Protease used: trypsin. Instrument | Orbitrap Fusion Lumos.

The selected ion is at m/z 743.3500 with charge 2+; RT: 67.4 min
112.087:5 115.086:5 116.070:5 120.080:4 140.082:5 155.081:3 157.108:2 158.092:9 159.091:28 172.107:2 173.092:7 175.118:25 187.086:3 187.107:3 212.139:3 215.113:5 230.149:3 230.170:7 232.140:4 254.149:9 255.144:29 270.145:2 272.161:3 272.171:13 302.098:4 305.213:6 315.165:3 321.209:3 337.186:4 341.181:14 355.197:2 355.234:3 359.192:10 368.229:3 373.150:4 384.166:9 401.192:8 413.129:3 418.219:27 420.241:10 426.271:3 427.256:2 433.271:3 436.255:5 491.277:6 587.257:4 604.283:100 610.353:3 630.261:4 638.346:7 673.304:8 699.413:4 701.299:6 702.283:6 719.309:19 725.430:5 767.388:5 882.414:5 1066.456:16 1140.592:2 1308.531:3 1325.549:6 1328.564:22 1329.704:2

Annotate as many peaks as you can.
y1 at 175.118, y2 at 232.140, y3 at 418.219, y5 at 604.283, y6 at 719.309, y9 at 1066.456, b1 at 420.241, b2 at 491.277, b3 at 638.346, b4 at 767.388, b5 at 882.414, y1-H2O at 157.108, y1-NH3 at 158.092, y2-NH3 at 215.113, y3-NH3 at 401.192, y5-NH3 at 587.257, y6-H2O at 701.299, y6-NH3 at 702.283, a3 at 610.353, int. EN[+0.9840]G at 302.098, int. GEW at 373.150, imm. R-NH3 at 112.087, imm. F at 120.080, imm. W at 159.091, cleaved tag at 305.213

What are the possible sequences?
[+304.2071]-DAFEN[+0.9840]GEWGR, almost certain

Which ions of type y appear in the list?
y1, y2, y3, y5, y6 and y9.